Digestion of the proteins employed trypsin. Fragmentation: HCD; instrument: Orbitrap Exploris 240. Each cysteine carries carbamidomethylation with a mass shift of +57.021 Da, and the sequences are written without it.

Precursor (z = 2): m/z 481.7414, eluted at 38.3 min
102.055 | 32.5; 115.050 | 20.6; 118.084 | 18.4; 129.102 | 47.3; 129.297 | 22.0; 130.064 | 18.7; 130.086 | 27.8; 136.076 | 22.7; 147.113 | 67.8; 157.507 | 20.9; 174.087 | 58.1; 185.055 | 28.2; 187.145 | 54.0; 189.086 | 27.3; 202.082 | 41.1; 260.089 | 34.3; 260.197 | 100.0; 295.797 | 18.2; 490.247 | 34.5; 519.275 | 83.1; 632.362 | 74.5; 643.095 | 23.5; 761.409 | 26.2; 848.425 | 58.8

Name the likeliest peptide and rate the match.
* NSELGSDLK [0.99]

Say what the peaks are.
y2 = 260.197, y5 = 519.275, y6 = 632.362, y1 = 147.113, a2 = 174.087, y1-18 = 129.102, b2 = 202.082, GSD internal = 260.089, Imm-E = 102.055, b2-17 = 185.055, y1-17 = 130.086, y7 = 761.409

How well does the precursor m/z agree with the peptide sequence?
A theoretical m/z of 481.7431 puts the error at -3.5 ppm.